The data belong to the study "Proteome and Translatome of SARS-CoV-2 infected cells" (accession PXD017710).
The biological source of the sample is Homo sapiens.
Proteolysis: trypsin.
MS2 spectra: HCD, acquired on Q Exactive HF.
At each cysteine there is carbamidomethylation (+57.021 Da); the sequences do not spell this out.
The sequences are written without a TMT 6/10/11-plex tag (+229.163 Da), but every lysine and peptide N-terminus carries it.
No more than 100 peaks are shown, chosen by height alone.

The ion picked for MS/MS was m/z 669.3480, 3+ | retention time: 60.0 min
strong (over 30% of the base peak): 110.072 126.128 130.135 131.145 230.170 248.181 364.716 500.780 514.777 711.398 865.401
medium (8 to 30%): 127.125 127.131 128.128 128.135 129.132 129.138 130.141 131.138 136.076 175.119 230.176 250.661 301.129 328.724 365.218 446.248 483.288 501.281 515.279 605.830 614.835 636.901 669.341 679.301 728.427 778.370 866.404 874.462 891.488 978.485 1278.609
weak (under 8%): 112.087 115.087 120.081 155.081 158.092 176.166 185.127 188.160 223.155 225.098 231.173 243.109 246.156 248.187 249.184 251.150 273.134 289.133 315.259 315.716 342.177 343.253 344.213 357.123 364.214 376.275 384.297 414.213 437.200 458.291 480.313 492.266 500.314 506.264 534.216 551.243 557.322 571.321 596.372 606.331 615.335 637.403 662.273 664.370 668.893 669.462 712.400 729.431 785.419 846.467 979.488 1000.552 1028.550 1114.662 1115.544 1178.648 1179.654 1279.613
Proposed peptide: NRLDYHISVQNMMR (0.99)
Modifications: only the fixed ones; Monoisotopic mass: 2005.0189 Da; Backbone bonds with an ion: 11 of 13; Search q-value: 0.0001; From protein: ATP synthase peripheral stalk subunit b, mitochondrial (ATP5PB, P24539); Location: 195-208; Neutral mass: 2005.022 Da
Annotation:
131.145,tag reporter
110.072,imm. H
364.716,b4(2+)
865.401,y7
130.135,tag reporter
126.128,tag reporter
230.170,intact tag
711.398,b4-NH3
514.777,b6(2+)
129.132,tag reporter
128.135,tag reporter
129.138,tag reporter
127.131,tag reporter
130.141,tag reporter
175.119,y1
131.138,tag reporter
978.485,y8
128.128,tag reporter
127.125,tag reporter
728.427,b4
136.076,imm. Y
605.830,b8-H2O(2+)
874.462,b5-NH3
866.404,y7+i
365.218,b4(2+)+i
301.129,internal-YH
1278.609,y10
778.370,y6
515.279,b6(2+)+i
446.248,b5(2+)
250.661,b2(2+)
891.488,b5
614.835,b8(2+)
679.301,y5
483.288,b2-NH3
979.488,y8+i
158.092,y1-NH3
243.109,internal-QN
223.155,internal-HI-CO
785.419,b11(2+)
289.133,y2-NH3
571.321,b7(2+)
1028.550,b6
712.400,b4-NH3+i
729.431,b4+i
551.243,y4
112.087,imm. R-NH3
534.216,y4-NH3
1115.544,y9
1000.552,a6
662.273,y5-NH3
273.134,internal-YH-CO
606.331,b8-H2O(2+)+i
506.264,b6-NH3(2+)
251.150,internal-HI
664.370,b9(2+)
596.372,b3-NH3
500.314,b2
231.173,intact tag+i
342.177,internal-VQN
615.335,b8(2+)+i
414.213,internal-YHI
1279.613,y10+i
344.213,b1
437.200,y3